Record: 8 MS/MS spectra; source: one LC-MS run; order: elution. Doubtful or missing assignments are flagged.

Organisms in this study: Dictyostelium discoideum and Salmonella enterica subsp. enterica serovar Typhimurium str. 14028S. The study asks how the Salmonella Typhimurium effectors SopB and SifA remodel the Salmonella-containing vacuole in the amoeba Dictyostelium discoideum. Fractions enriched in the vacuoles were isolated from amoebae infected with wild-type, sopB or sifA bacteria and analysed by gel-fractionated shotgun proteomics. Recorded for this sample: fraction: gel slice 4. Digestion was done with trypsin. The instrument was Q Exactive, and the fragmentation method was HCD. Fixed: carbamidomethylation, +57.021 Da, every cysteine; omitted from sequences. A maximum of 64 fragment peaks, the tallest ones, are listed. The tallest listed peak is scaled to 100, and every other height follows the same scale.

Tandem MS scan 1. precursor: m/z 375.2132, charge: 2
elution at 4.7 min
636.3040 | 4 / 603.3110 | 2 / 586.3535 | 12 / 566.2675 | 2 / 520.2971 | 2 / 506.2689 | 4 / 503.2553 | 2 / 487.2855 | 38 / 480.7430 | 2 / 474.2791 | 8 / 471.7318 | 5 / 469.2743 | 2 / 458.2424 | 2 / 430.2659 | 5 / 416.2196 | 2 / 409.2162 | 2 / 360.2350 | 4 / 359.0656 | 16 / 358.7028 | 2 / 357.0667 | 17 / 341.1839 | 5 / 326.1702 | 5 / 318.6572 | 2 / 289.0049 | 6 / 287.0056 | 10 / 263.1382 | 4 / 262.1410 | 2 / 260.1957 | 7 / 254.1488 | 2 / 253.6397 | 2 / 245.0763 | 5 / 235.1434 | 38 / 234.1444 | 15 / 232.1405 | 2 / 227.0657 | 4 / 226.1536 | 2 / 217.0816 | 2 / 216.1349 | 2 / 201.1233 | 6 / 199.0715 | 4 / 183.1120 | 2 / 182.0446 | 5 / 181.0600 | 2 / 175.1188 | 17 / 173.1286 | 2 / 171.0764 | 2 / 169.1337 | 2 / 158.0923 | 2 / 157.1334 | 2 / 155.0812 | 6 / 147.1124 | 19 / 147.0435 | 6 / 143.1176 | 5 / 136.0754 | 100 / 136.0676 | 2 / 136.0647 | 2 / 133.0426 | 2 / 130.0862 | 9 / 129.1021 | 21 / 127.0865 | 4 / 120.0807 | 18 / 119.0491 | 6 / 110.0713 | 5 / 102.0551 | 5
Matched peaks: imm(Y) (136.0754) | a2 (235.1434) | y5 (487.2855) | y1-H2O (129.1021) | y1 (147.1124) | y2 (234.1444) | y6 (586.3535) | y1-NH3 (130.0862) | internal-GP (155.0812) | y4 (430.2659) | internal-GPVS (341.1839) | b2 (263.1382) | internal-GP-CO (127.0865) | y2-H2O (216.1349) | y5-H2O (469.2743) | internal-VGP (254.1488) | b6 (603.3110)
Best match: YVGPVSK
Match confidence: 75%

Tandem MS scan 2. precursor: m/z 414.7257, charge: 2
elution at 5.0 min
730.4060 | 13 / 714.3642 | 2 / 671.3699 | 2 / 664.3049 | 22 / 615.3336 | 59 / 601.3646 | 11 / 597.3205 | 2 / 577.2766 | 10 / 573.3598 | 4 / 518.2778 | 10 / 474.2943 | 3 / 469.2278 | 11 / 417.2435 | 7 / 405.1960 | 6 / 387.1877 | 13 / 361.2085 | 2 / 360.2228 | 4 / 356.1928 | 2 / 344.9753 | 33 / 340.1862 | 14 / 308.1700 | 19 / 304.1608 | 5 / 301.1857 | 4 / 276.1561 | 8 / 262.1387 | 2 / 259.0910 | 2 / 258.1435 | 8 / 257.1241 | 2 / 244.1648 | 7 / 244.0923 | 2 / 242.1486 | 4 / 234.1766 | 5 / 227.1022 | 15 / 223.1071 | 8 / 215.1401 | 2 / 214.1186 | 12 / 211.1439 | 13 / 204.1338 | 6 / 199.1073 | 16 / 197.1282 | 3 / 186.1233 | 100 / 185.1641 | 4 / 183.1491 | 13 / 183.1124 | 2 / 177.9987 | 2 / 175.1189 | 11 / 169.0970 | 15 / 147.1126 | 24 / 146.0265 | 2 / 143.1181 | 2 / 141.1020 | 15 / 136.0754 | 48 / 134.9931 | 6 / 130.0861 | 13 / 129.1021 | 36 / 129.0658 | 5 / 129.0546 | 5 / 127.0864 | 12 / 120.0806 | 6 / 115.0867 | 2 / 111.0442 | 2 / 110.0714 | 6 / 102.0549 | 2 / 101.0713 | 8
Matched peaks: a2 (186.1233) | y5 (615.3336) | y1-H2O (129.1021) | y1 (147.1126) | y5^2 (308.1700) | internal-PLE (340.1862) | y3-H2O (387.1877) | y1-NH3 (130.0861) | b2 (214.1186) | internal-PLEE (469.2278) | y4 (518.2778) | y2 (276.1561) | y2-H2O (258.1435) | y3 (405.1960) | imm(E) (102.0549) | y5-H2O (597.3205)
Best match: NVPLEEK
Match confidence: 90%
Chemical formula: C36H61N9O13

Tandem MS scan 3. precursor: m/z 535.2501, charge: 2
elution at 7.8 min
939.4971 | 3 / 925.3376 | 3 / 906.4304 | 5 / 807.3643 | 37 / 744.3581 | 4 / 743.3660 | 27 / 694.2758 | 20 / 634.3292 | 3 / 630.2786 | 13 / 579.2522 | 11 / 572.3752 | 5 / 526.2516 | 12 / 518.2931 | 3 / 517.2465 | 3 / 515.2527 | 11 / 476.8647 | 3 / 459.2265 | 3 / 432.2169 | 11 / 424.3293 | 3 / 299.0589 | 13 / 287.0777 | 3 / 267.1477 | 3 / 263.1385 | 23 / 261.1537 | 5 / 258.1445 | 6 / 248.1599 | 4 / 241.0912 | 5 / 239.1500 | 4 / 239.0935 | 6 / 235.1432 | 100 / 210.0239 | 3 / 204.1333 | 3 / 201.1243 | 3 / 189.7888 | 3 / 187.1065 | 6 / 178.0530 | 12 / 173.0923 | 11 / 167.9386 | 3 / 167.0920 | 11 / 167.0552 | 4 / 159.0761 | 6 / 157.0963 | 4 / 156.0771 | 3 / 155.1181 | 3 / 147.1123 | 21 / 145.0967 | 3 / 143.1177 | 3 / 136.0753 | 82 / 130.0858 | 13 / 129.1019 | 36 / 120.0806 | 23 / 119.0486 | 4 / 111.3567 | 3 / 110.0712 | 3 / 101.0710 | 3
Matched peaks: a2 (235.1432) | imm(Y) (136.0753) | y7 (807.3643) | y1-H2O (129.1019) | y7-CH4SO (743.3660) | b2 (263.1385) | y1 (147.1123) | y6 (694.2758) | y1-NH3 (130.0858) | y6-CH4SO (630.2786) | parent-H2O^2 (526.2516) | y4 (432.2169) | y5 (579.2522) | y5-CH4SO (515.2527) | y2 (261.1537) | y8 (906.4304)
Best match: YVIDM[+15.9949]GNNK
Match confidence: 90%
Chemical formula: C45H72N12O16S

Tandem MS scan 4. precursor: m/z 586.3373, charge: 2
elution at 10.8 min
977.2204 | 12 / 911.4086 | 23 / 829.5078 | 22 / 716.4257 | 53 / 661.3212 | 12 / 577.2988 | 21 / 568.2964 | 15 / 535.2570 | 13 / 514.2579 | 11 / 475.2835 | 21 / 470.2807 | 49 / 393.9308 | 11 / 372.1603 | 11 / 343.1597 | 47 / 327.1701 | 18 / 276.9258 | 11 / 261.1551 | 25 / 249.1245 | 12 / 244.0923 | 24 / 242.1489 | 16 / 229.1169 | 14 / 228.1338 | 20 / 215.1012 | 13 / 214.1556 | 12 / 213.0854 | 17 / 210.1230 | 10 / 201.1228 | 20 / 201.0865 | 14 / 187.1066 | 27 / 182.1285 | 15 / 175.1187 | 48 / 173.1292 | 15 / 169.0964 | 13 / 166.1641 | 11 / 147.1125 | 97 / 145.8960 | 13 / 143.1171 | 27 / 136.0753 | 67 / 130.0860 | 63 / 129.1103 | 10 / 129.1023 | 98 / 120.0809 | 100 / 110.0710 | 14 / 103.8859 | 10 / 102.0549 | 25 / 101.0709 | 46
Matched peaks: y1-H2O (129.1023) | y1 (147.1125) | y1-NH3 (130.0860) | y6 (716.4257) | y8-H2O^2 (470.2807) | b3 (343.1597) | imm(Q) (101.0709) | a2 (187.1066) | y2 (261.1551) | y7 (829.5078) | y4 (475.2835) | b2 (215.1012)
Best match: VDQLIQTINK
Match confidence: 90%
Chemical formula: C51H90N14O17

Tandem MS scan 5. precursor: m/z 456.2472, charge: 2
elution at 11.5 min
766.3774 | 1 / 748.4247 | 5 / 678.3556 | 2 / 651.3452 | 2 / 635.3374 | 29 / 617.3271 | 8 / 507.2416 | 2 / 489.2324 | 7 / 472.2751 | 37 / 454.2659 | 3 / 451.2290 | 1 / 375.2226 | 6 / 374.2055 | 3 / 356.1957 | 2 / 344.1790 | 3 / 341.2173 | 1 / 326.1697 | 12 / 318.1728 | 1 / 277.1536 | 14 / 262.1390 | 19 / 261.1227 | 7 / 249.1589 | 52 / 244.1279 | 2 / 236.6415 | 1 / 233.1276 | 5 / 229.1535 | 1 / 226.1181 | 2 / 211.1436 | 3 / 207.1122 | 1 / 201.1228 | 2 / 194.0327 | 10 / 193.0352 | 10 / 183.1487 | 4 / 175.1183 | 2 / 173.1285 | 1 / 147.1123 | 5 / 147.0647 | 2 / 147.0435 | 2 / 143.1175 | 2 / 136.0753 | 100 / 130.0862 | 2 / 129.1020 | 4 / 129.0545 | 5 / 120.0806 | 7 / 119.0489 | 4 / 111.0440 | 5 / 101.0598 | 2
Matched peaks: imm(Y) (136.0753) | a2 (249.1589) | y4 (472.2751) | y5 (635.3374) | y2 (262.1390) | b2 (277.1536) | internal-PLD (326.1697) | y5-H2O (617.3271) | internal-YP (261.1227) | internal-YPLD (489.2324) | y3 (375.2226) | y6 (748.4247) | internal-YP-CO (233.1276) | y1 (147.1123) | internal-PL-CO (183.1487) | y1-H2O (129.1020) | internal-LYP (374.2055) | internal-PL (211.1436) | y4-H2O (454.2659) | y2-H2O (244.1279) | y1-NH3 (130.0862) | y4^2 (236.6415) | y5^2 (318.1728)
Best match: YLYPLDK
Match confidence: 95%
Chemical formula: C45H66N8O12

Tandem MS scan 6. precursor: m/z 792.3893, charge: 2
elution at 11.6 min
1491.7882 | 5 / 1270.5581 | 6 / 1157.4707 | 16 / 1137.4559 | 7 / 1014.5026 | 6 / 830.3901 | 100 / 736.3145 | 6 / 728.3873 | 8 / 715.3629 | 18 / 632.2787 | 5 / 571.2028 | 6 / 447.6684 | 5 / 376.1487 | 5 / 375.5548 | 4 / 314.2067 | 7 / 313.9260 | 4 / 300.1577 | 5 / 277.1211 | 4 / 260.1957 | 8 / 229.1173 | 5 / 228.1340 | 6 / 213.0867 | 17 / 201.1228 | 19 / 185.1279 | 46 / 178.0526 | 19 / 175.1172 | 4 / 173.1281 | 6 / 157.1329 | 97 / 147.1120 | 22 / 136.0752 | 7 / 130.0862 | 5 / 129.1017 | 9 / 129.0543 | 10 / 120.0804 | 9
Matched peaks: none made
Best match: unknown

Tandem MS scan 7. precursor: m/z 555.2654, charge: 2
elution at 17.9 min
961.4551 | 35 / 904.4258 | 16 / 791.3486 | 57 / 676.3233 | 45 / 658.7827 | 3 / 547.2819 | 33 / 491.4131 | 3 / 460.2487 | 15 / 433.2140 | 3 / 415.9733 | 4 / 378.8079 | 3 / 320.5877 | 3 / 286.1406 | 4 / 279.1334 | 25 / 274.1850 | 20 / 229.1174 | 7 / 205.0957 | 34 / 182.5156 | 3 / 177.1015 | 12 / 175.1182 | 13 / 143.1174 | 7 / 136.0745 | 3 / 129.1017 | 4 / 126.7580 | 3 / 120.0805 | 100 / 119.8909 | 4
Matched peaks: none made
Best match: no peptide assigned

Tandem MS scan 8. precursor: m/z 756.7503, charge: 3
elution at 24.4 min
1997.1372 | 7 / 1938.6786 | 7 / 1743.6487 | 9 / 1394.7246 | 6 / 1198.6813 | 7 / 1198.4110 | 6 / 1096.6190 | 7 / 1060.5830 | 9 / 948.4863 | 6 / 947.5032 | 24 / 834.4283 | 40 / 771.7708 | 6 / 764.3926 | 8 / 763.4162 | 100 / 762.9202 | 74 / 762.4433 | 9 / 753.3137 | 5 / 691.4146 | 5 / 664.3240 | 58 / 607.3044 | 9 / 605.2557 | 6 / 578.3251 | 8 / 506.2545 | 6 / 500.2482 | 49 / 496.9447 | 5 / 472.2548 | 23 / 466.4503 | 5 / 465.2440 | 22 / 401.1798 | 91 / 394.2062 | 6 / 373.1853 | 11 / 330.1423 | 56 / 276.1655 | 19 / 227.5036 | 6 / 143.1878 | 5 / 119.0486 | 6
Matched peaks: y15^2 13C (763.4162) | b4-NH3 (401.1798) | y15^2 (762.9202) | y6 (664.3240) | b3-NH3 (330.1423) | b5-NH3 (500.2482) | y8 (834.4283) | y9 (947.5032) | internal-PPQAA (465.2440) | y2 (276.1655) | y5 (607.3044) | internal-PPQAAI (578.3251) | y4 (506.2545) | internal-PPQA (394.2062)
Best match: QFAAVINPPQAAILAVGTTETR
Match confidence: 90%
Chemical formula: C101H166N28O31